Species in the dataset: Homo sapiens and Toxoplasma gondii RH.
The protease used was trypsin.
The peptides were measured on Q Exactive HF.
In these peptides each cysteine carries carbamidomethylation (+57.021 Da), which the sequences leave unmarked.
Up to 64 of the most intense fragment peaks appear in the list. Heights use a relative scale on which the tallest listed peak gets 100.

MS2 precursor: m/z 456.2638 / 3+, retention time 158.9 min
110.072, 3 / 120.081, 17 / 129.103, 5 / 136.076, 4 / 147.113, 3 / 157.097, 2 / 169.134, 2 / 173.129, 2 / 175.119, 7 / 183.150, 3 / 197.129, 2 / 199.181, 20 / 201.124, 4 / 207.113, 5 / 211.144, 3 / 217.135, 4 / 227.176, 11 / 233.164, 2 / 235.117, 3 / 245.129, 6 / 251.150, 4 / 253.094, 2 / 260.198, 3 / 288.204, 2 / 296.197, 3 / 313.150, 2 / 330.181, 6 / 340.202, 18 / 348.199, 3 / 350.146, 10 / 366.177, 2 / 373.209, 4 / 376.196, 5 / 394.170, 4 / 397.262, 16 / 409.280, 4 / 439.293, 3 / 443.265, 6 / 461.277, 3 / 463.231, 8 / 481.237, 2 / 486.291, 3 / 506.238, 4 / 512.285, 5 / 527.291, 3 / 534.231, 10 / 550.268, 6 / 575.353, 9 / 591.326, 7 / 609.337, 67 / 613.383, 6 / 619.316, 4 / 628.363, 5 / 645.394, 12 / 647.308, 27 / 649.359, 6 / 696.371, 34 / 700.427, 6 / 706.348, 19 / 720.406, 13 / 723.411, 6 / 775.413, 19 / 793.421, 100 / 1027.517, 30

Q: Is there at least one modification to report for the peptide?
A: Modifications to report: none.

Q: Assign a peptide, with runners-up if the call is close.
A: LLISFPSPDHIK
Confidence in the match: 99%
Competing matches: -

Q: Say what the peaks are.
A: 110.072 = Imm-H, 120.081 = Imm-F, 129.103 = y1-H2O, 147.113 = y1, 173.129 = int IS-CO, 199.181 = a2, 201.124 = int IS, 217.135 = int FP-CO, 227.176 = b2, 245.129 = int FP, 251.150 = int HI, 253.094 = int DH, 260.198 = y2, 350.146 = int PDH, 366.177 = int DHI, 397.262 = y3, 409.280 = b4-H2O, 461.277 = int LISF, 463.231 = int PDHI, 512.285 = y4, 534.231 = int PSPDH, 591.326 = y5-H2O, 609.337 = y5, 696.371 = y6, 775.413 = y7-H2O, 793.421 = y7, 1027.517 = y9

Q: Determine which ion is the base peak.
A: It is y7 at m/z 793.421: the last 7 residues (PSPDHIK), charge 1+.

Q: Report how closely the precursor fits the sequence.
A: The expected m/z is 456.2625, making the error +2.9 ppm.